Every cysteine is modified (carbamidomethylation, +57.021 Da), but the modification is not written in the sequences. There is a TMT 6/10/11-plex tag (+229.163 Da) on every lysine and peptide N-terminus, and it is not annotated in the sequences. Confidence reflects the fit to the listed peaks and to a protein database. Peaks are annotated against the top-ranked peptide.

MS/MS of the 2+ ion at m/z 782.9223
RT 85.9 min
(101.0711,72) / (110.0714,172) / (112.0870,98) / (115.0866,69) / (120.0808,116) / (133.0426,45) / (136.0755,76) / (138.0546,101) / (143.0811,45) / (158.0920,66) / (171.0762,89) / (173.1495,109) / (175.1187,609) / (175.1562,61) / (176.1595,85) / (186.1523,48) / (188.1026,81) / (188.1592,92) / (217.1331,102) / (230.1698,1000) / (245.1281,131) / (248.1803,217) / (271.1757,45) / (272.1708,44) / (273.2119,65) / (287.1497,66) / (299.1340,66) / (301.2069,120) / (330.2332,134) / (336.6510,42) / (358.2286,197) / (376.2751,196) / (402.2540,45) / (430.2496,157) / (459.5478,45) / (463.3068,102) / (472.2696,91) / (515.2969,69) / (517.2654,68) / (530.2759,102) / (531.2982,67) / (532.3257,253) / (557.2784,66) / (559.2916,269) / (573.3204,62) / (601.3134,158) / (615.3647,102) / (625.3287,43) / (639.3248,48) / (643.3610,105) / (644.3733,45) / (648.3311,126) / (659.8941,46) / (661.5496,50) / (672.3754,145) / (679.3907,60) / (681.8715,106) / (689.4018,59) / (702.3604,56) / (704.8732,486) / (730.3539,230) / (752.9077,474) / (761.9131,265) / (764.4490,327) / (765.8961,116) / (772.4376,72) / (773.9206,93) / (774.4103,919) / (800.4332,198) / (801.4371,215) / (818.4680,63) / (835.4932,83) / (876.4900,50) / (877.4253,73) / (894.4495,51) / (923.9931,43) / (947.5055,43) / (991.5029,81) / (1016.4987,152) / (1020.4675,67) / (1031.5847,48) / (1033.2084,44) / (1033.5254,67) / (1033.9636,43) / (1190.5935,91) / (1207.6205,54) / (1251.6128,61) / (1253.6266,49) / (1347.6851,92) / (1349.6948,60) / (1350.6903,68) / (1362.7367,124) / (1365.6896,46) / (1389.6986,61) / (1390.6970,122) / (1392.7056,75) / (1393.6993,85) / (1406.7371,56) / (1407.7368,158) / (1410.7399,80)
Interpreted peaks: 175.1187 -> y1, 532.3257 -> y4, 835.4932 -> y6, 1207.6205 -> y9, 358.2286 -> b1, 472.2696 -> b2, 601.3134 -> b3, 730.3539 -> b4, 877.4253 -> b5, 1033.5254 -> b6, 517.2654 -> b6^2, 639.3248 -> b8^2, 158.0920 -> y1-NH3, 271.1757 -> y2-NH3, 515.2969 -> y4-NH3, 818.4680 -> y6-NH3, 947.5055 -> y7-NH3, 1190.5935 -> y9-NH3, 1016.4987 -> b6-NH3, 557.2784 -> b7-NH3^2, 330.2332 -> a1, 573.3204 -> a3, 702.3604 -> a4, 773.9206 -> precursor-H2O^2, 774.4103 -> precursor-NH3^2, 101.0711 -> immonium Q, 112.0870 -> immonium R-NH3, 120.0808 -> immonium F, 230.1698 -> intact tag
Top hit: QNEEFRPFIR (0.99)
Modifications: only the fixed ones
Formula: C68[13C]4H110N19[15N]O19
Monoisotopic mass: 1563.8361 Da
Error: -3.8 ppm
Intensity explained: 40%
Bond coverage: 8 of 9
Organism: Mus musculus
Precursor neutral mass: 1563.830 Da
Further peaks fit a co-eluting peptide: AEELQPGFSK (2+, m/z 782.44): 376.2751 -> y1, 430.2496 -> b2, 463.3068 -> y2, 559.2916 -> b3, 672.3754 -> b4, 764.4490 -> y5, 800.4332 -> b5

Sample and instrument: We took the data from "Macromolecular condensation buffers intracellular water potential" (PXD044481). Origin (species): Mus musculus. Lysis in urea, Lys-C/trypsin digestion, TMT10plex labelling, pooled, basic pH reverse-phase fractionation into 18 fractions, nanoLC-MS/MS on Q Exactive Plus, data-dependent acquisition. The sample: material: primary lung fibroblasts; tmt channels: control, hypoosmotic, hyperosmotic, low temperature, high temperature (duplicates) mixed in one run. Proteins were subjected to digestion with trypsin. Fragmentation by HCD.